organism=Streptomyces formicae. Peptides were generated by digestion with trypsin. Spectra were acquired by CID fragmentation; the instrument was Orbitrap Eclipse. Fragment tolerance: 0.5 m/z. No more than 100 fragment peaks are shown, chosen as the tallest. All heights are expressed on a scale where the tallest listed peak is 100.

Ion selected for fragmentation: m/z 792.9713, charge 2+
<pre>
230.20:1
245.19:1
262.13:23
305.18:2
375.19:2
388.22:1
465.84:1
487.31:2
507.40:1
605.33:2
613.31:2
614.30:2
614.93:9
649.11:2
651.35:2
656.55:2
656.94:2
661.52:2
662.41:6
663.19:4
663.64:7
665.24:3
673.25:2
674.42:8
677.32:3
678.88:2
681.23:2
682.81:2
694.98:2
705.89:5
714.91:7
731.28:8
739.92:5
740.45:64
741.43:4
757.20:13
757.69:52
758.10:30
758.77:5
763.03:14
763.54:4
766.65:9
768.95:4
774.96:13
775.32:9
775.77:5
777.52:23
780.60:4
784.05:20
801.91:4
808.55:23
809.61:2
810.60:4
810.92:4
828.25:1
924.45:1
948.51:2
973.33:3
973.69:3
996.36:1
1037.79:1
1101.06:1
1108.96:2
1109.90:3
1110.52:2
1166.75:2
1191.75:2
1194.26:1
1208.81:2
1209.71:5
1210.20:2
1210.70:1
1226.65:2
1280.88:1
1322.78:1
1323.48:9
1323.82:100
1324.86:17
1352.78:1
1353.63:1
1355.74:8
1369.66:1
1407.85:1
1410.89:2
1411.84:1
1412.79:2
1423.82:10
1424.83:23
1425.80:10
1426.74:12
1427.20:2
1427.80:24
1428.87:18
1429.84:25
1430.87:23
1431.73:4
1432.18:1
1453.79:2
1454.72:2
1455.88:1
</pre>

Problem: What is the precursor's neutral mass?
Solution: The value is 1583.928 Da, the product of (m/z − 1.00728) and 2.

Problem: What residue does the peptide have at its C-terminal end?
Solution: The residue is arginine (R).

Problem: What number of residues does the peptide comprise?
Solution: Length: 9 residues.

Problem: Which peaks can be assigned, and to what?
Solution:
y2: 262.13
y7: 777.52
y8: 1209.71
b2: 808.55
b6: 1208.81
b7: 1323.82
b8: 1410.89
b8 2+: 705.89
a2: 780.60
parent-H2O 2+: 784.05
b2 13C: 809.61
b7 13C: 1324.86
b8 13C: 1411.84

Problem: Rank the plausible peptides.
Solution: [+304.2071]-AK[+304.2071]PGFVDSR (prob. 99%)

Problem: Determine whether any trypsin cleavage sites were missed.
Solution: None were missed.

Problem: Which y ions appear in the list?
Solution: y2, y7 and y8.

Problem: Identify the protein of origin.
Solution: Monooxygenase (KY5_3504, A0A291QA68), residues 45 to 53.